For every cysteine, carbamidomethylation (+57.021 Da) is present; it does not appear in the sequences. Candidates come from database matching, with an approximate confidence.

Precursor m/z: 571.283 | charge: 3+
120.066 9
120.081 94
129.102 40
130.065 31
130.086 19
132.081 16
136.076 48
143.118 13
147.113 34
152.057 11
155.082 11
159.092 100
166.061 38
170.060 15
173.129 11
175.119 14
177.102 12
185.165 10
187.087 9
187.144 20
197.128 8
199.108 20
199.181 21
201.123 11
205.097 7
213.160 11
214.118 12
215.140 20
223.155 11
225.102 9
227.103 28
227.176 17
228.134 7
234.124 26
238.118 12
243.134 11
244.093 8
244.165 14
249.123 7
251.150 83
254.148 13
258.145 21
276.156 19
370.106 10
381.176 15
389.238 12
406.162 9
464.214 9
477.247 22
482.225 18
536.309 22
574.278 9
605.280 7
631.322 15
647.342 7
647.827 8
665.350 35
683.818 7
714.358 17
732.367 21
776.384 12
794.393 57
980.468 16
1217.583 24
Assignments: y1 at 147.113, y2 at 276.156, y3 at 389.238, y4 at 536.309, y5 at 665.350, y6 at 794.393, y7 at 980.468, b2 at 251.150, b4 at 477.247, b6 at 631.322, b7 at 732.367, y1-H2O at 129.102, y1-NH3 at 130.086, y2-H2O at 258.145, y5-H2O at 647.342, y6-H2O at 776.384, y7-NH3++ at 482.225, y10-H2O at 1217.583, b7-H2O at 714.358, a2 at 223.155, PG internal at 155.082, PE-CO internal at 199.108, LE-CO internal at 215.140, PE internal at 227.103, LE internal at 243.134, PEPG internal at 381.176, EEF internal at 406.162, imm(F) at 120.081, imm(W) at 159.092
Plausible peptides:
#1 IHPEPGTWEEFLEK (0.99)
Elemental formula: C80H114N18O24 | Monoisotopic mass: 1710.8253 Da | Share of listed intensity explained: 62% | Bonds covered: 10 of 13 | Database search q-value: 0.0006 | From protein: Sulfotransferase 1 family member D1 (Sult1d1, Q3UZZ6) | Residues the ladder does not order: I1-H2, P3-E4, P5-G6

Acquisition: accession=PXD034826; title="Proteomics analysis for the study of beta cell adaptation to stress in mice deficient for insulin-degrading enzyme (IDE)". Species sampled: Mus musculus. Sample details: strain: NOD; material: pancreatic islets. Enzyme used for proteolysis: trypsin. The experiment used timsTOF as its mass spectrometer. Fragment peaks have been charge-reduced to 1+ wherever their charge could be determined.